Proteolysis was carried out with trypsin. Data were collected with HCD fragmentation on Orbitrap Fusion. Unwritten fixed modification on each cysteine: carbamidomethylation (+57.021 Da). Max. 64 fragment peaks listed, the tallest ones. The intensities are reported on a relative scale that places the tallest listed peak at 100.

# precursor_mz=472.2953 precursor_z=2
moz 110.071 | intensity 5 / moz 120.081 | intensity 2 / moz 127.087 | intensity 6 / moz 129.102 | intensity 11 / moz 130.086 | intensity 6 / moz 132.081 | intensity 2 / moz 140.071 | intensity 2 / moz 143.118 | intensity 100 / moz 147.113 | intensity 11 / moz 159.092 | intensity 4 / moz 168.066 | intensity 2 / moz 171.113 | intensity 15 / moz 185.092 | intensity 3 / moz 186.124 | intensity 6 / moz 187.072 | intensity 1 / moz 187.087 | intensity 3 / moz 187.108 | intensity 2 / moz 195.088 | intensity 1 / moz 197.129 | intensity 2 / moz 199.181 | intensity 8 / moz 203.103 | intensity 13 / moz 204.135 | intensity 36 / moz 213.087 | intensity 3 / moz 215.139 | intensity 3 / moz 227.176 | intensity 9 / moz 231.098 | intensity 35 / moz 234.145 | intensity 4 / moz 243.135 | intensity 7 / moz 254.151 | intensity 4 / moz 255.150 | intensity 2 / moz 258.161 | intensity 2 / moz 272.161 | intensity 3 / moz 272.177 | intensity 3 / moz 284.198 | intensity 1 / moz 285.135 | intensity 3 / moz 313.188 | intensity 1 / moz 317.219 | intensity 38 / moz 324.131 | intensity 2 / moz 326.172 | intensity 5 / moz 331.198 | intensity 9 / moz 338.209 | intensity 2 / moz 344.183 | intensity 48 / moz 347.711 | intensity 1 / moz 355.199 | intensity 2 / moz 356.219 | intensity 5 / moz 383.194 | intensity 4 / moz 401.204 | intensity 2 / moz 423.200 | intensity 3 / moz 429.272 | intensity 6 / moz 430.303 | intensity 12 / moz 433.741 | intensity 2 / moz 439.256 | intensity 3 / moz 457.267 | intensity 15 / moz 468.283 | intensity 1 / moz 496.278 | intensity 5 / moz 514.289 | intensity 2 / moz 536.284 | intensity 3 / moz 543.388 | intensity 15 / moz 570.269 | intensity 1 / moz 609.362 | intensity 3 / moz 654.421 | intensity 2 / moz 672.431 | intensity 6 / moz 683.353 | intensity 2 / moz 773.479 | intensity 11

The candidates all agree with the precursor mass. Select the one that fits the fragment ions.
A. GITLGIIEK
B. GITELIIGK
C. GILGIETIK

Answer: B

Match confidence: very high, 99%
Matched peaks: y1-H2O at 129.102 | y1-NH3 at 130.086 | a2 at 143.118 | y1 at 147.113 | b2 at 171.113 | y2-H2O at 186.124 | y2-NH3 at 187.108 | internal IT-H2O at 197.129 | internal LI-CO at 199.181 | internal TE-CO at 203.103 | y2 at 204.135 | internal TE-H2O at 213.087 | internal IT at 215.139 | internal LI at 227.176 | internal TE at 231.098 | internal EL at 243.135 | b3-H2O at 254.151 | b3 at 272.161 | internal IIG at 284.198 | y3 at 317.219 | internal ITE-H2O at 326.172 | internal ELI-H2O at 338.209 | internal ITE at 344.183 | internal ELI at 356.219 | b4-H2O at 383.194 | b4 at 401.204 | y4 at 430.303 | internal ITEL at 457.267 | b5-H2O at 496.278 | b5 at 514.289 | y5 at 543.388 | b6-H2O at 609.362 | y6-H2O at 654.421 | y6 at 672.431 | y7 at 773.479